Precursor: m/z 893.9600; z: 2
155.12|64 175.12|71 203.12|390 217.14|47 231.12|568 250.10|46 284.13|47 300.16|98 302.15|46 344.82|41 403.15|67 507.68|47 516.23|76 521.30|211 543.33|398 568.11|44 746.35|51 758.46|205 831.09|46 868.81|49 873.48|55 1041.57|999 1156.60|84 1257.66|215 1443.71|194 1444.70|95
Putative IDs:
* VMLGETN(deam)PADSKPGTIR (confidence 99%)
Mods: deamidation on N7; Formula: C75H127N21O27S; Monoisotopic mass: 1785.8931 Da; Cleavages seen: 9 of 16; Residues the ladder does not order: V1-M2, G4-E5, P8-A9, S11-K12, P13-I16
What each peak is: [(175.12, "y1+ +R"), (543.33, "y5+"), (758.46, "y7+ +SK"), (873.48, "y8+ +D"), (1041.57, "y10+ +PA"), (521.30, "y10++"), (1156.60, "y11+ +N(deam)"), (1257.66, "y12+ +T"), (1443.71, "y14+ +GE"), (231.12, "b2+ +VM"), (746.35, "b7+"), (203.12, "a2+"), (284.13, "int(N(deam)PA)"), (300.16, "int(LGE)"), (302.15, "int(MLG)"), (403.15, "int(GETN(deam))")]

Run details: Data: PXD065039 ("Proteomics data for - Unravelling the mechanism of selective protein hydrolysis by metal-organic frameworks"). The sample is from Bos taurus. Protein hydrolysates digested/cleaned with S-Trap micro columns (TCEP reduction, iodoacetamide alkylation); nanoLC on µPAC 200 cm column, Q Exactive DDA with HCD at collision energy 28 or 32; technical duplicate injections. Experimental condition: material: purified myoglobin; treatment: UiO-66 hydrolysis. Digestion was done with trypsin. Spectrometer: Q Exactive HF.